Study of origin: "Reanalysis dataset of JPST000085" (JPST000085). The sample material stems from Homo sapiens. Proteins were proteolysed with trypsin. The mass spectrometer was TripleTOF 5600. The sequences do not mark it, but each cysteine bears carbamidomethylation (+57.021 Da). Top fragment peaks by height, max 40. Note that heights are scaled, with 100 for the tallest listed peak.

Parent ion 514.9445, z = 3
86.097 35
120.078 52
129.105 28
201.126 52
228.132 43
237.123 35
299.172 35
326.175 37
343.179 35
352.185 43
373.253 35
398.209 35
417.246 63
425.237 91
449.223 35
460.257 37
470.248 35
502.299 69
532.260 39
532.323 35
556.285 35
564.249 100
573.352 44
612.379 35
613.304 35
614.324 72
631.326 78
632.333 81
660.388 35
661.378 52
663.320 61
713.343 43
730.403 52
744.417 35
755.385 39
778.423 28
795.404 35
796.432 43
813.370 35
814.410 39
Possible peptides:
- DPIVMGVTVEAGQVK - 90%
Mods: none; Molecular formula: C67H115N17O22S; Calculated monoisotopic mass: 1541.8123 Da; Cleavages seen: 6 of 14; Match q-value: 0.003; From protein: Eukaryotic translation initiation factor 5B (EIF5B, O60841); Location: 1106-1120; Protein's organism: Homo sapiens; Observed mass: 1541.812 Da
What each peak is: 425.237 b4, 614.324 y6-NH3, 502.299 y5, 730.403 y7, 326.175 b3, 556.285 b5, 86.097 immonium L/I, 613.304 b6, 795.404 b8-H2O